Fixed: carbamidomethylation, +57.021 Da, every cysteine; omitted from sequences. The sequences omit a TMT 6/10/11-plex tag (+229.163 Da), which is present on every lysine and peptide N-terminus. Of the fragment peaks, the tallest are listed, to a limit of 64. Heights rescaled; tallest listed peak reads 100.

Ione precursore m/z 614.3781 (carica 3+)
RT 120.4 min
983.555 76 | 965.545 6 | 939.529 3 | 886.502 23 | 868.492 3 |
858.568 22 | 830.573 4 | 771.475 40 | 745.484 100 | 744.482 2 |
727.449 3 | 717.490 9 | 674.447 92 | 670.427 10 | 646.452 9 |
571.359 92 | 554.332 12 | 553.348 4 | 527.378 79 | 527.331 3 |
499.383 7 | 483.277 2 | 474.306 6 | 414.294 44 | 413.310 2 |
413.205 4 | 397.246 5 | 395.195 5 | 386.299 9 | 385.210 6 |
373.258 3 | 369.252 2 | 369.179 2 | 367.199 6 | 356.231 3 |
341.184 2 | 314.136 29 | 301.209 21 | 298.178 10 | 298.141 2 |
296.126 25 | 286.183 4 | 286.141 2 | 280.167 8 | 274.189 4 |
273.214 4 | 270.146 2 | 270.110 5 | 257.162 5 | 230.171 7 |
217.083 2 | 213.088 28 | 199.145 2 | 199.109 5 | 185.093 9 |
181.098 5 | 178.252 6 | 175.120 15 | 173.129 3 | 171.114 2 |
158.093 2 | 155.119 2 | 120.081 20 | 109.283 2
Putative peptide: AIIFALPDTVPTVVR (very strong)
Error: +5.4 ppm; Bond coverage: 14 of 14; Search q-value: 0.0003; From protein: Trk system potassium uptake protein TrkA (Dhaf_2907, B8FYK7)
Annotation: y1 at 175.120 | y2 at 274.189 | y3 at 373.258 | y4 at 474.306 | y5 at 571.359 | y5²⁺ at 286.183 | y6 at 670.427 | y7 at 771.475 | y8 at 886.502 | y9 at 983.555 | b1 at 301.209 | b2 at 414.294 | b3 at 527.378 | b4 at 674.447 | b5 at 745.484 | b6 at 858.568 | y1-NH3 at 158.093 | y2-NH3 at 257.162 | y3-NH3 at 356.231 | y5-H2O at 553.348 | y5-NH3 at 554.332 | y8-H2O at 868.492 | y9-H2O at 965.545 | y9-H2O²⁺ at 483.277 | a1 at 273.214 | a2 at 386.299 | a3 at 499.383 | a4 at 646.452 | a5 at 717.490 | a6 at 830.573 | internal PT-CO at 171.114 | internal PT-H2O at 181.098 | internal PD-CO at 185.093 | internal PT at 199.109 | internal VV at 199.145 | internal PD at 213.088 | internal DT at 217.083 | internal TVP-H2O at 280.167 | internal PDT-H2O at 296.126 | internal TVP at 298.178 | internal PDT at 314.136 | internal VPTV at 397.246 | internal PDTV at 413.205 | Imm-F at 120.081 | cleaved tag at 230.171

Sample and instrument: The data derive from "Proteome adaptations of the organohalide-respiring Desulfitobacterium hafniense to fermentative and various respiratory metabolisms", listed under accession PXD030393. The sample was obtained from Desulfitobacterium hafniense DCB-2. Sample conditions: strain: DCB-2; material: cells; extract: OFF-Gel peptide fraction; fraction: 05. The protein sample was treated with trypsin for digestion. Acquisition: HCD on Orbitrap Fusion Lumos.